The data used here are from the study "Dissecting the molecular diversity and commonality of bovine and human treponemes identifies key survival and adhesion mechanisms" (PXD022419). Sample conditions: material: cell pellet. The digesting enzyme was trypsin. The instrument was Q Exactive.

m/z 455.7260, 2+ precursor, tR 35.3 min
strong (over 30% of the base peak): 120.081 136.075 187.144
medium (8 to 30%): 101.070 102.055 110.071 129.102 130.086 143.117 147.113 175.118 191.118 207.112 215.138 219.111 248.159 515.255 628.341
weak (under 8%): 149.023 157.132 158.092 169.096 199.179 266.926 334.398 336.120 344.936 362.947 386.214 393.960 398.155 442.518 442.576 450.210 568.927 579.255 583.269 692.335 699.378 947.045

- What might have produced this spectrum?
  FALEQM[Oxidation]R - confident

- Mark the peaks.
  175.118 (y1); 450.210 (y3); 579.255 (y4); 692.335 (y5); 219.111 (b2); 158.092 (y1-NH3); 386.214 (y3-CH4SO); 515.255 (y4-CH4SO); 628.341 (y5-CH4SO); 699.378 (y6-CH4SO); 191.118 (a2); 101.070 (immonium Q); 102.055 (immonium E); 120.081 (immonium F)